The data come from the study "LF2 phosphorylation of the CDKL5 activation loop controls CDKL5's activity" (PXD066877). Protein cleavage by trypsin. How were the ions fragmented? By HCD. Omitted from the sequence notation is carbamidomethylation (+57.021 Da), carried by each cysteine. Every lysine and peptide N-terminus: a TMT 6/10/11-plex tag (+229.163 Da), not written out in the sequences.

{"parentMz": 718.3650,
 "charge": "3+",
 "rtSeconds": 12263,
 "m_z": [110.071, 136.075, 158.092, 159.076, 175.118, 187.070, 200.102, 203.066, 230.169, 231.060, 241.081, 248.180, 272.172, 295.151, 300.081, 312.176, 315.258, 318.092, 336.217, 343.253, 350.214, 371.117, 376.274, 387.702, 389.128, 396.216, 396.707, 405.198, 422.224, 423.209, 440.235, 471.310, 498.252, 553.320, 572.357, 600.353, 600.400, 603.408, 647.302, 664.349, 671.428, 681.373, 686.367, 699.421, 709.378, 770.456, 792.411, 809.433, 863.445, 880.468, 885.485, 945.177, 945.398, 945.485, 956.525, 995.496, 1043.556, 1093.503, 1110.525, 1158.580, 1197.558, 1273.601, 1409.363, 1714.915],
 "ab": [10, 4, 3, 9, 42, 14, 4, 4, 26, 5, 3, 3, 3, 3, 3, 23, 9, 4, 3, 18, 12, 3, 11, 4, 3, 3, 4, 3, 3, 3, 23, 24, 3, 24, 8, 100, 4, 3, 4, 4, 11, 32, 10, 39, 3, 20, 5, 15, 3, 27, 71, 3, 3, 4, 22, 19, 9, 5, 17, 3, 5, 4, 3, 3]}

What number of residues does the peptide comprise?
It has 17 residues.

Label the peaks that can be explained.
imm. H 110.071
y1-17 158.092
internal-AS 159.076
y1 175.118
internal-AD 187.070
internal-AQ 200.102
internal-SN(+0.98) 203.066
intact tag 230.169
internal-N(+0.98)D 231.060
y2-17 295.151
internal-SN(+0.98)D-18 300.081
y2 312.176
a1 315.258
internal-SN(+0.98)D 318.092
b1 343.253
internal-DASN(+0.98) 389.128
y6-17^2+ 396.707
y3-18 422.224
y3-17 423.209
y3 440.235
b2 471.310
y8^2+ 498.252
y4 553.320
a3 572.357
b3 600.353
y5-17 664.349
a4 671.428
y5 681.373
b4 699.421
b5 770.456
y6-17 792.411
y6 809.433
y7-17 863.445
y7 880.468
b6 885.485
b7 956.525
y8 995.496
b8 1043.556
y9-17 1093.503
y9 1110.525
b9 1158.580
y10 1197.558
b10 1273.601

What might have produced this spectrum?
LQEVADASN(+0.98)DAQQIQHR, probability 0.99

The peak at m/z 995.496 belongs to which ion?
m/z 995.496 = y8; the last 8 residues (DAQQIQHR), charge 1+.

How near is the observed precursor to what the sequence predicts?
Theory gives m/z 718.3643; the error is then +0.9 ppm.

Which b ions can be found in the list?
b1, b2, b3, b4, b5, b6, b7, b8, b9 and b10.

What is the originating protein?
Central pair complex 1 (CPC1, Q6J4H1), residues 870 to 886.